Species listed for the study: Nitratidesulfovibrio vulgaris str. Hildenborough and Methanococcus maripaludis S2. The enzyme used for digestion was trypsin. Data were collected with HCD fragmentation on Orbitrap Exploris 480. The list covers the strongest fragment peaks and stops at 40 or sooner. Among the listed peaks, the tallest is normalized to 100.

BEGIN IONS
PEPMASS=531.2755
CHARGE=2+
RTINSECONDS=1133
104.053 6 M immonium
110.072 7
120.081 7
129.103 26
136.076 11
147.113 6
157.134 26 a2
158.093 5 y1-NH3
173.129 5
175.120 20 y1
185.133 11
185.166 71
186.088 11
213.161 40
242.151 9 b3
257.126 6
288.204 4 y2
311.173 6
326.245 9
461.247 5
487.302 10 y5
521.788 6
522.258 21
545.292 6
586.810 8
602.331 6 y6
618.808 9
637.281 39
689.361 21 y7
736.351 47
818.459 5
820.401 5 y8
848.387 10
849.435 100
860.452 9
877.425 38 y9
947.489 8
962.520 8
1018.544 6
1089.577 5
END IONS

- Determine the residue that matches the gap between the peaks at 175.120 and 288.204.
  The match is leucine or isoleucine (L/I): gap 113.084, residue mass 113.084.

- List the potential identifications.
  - ALGMSDGAAIR, probability 0.99

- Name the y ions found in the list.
  y1, y2, y5, y6, y7, y8 and y9.

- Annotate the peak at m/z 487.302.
  Peak m/z 487.302 -> y5: the last 5 residues (GAAIR), charge 1+.

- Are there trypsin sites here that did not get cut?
  No missed sites.